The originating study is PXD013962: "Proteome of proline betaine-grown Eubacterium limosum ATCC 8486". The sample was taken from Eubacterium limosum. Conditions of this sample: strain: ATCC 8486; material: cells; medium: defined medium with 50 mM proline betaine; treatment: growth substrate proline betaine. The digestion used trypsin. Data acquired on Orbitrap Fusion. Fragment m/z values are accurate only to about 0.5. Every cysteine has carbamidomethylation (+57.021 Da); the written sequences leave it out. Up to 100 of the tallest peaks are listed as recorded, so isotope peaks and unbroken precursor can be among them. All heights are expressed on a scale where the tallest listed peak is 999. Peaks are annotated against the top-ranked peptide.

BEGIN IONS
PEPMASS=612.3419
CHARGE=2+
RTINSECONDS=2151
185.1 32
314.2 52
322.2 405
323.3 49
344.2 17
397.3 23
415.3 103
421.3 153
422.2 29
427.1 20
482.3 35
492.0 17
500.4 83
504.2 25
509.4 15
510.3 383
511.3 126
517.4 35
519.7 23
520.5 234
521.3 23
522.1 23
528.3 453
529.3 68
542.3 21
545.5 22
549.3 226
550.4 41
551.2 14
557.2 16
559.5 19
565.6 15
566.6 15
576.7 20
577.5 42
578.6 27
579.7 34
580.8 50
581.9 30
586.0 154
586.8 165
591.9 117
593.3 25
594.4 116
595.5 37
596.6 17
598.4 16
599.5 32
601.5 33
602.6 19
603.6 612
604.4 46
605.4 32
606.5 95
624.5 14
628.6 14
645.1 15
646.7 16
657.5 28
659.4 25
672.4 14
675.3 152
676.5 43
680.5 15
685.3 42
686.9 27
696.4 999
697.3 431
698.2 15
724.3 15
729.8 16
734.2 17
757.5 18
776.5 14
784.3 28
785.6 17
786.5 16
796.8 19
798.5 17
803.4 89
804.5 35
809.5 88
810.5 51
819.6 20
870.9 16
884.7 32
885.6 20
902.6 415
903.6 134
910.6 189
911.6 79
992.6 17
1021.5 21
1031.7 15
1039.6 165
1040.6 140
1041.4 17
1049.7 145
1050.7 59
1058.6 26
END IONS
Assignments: 322.2: y2 +FR | 421.3: y3 +V | 549.3: y4 +Q | 696.4: y5 +F | 809.5: y6 +L | 910.6: y7 +T | 1039.6: y8 +E | 520.5: y8^2 | 185.1: b2 +AI | 314.2: b3 +E | 415.3: b4 +T | 528.3: b5 +L | 675.3: b6 +F | 803.4: b7 +Q | 902.6: b8 +V | 1049.7: b9 +F | 510.3: b5-H2O | 603.6: precursor-H2O^2 | 422.2: y3 13C | 511.3: b5-H2O 13C | 529.3: b5 13C | 550.4: y4 13C | 697.3: y5 13C | 804.5: b7 13C | 810.5: y6 13C | 903.6: b8 13C | 911.6: y7 13C | 1050.7: b9 13C
Peptide: AIETLFQVFR - 99%
Formula: C58H90N14O15 | Theoretical neutral mass: 1222.6710 Da | Mass error: -1.4 ppm | Bonds covered: 8 of 9 | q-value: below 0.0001 | Precursor neutral mass: 1222.669 Da